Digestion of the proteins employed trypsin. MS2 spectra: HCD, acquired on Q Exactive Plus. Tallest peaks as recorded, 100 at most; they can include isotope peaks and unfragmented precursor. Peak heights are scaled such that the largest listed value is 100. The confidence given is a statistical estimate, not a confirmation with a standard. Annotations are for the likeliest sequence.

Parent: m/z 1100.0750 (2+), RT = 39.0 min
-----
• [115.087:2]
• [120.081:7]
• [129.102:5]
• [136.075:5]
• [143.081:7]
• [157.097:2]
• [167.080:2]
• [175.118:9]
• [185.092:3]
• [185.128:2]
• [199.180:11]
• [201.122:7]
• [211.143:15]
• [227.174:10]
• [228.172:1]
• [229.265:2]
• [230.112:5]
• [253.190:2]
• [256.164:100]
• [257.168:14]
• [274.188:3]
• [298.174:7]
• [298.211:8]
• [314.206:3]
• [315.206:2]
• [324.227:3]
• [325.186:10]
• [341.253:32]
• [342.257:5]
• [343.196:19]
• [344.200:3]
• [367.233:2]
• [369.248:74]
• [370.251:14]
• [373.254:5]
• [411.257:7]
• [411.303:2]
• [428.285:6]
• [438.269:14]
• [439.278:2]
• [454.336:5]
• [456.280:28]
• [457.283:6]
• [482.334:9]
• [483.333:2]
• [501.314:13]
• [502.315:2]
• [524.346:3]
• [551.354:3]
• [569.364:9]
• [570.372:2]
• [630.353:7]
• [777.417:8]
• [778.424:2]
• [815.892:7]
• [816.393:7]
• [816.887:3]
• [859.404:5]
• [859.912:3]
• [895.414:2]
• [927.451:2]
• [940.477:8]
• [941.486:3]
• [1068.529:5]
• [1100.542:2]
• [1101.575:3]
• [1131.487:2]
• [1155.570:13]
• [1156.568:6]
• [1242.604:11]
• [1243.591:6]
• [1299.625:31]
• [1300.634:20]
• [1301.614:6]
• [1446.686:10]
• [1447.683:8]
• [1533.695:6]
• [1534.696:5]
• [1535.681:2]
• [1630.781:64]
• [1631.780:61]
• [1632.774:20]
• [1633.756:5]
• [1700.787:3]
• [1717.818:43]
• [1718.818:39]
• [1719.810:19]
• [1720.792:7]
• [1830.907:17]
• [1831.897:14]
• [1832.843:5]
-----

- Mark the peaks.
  [(175.118, "y1 +R"), (274.188, "y2 +V"), (373.254, "y3 +V"), (501.314, "y4 +Q"), (630.353, "y5 +E"), (777.417, "y6 +F"), (940.477, "y7 +Y"), (1068.529, "y8 +Q"), (1155.570, "y9 +S"), (1242.604, "y10 +S"), (1299.625, "y11 +G"), (1446.686, "y12 +F"), (1630.781, "y14 +PS"), (815.892, "y14++"), (1717.818, "y15 +S"), (859.404, "y15++"), (1830.907, "y16 +I"), (143.081, "b2 +AA"), (256.164, "b3 +L"), (369.248, "b4 +I"), (482.334, "b5 +I"), (569.364, "b6 +S"), (1700.787, "y15-NH3"), (551.354, "b6-H2O"), (115.087, "a2"), (228.172, "a3"), (341.253, "a4"), (454.336, "a5"), (157.097, "internal SP-CO"), (167.080, "internal SP-H2O"), (185.092, "internal SP"), (185.128, "internal AL"), (199.180, "internal LI-CO"), (201.122, "internal IS"), (227.174, "internal LI"), (298.174, "internal ISP"), (298.211, "internal ALI"), (314.206, "internal IIS"), (411.257, "internal IISP"), (120.081, "Imm-F"), (136.075, "Imm-Y"), (257.168, "b3 iso1"), (342.257, "a4 iso1"), (370.251, "b4 iso1"), (483.333, "b5 iso1"), (502.315, "y4 iso1"), (570.372, "b6 iso1"), (778.424, "y6 iso1"), (816.393, "y14++ iso1"), (859.912, "y15++ iso1"), (941.486, "y7 iso1"), (1156.568, "y9 iso1"), (1300.634, "y11 iso1"), (1447.683, "y12 iso1"), (1631.780, "y14 iso1"), (1632.774, "y14 iso2"), (1718.818, "y15 iso1"), (1719.810, "y15 iso2"), (1831.897, "y16 iso1")]

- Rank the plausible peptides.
  AALIISPSFGSSQYFEQVVR
Chance of being right: 99%

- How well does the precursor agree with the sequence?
  The m/z calculates to 1100.0759, so the error is -0.8 ppm.

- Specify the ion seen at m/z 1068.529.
  The peak at m/z 1068.529 is the ion y8, which here means the last 8 residues (QYFEQVVR), charge 1+.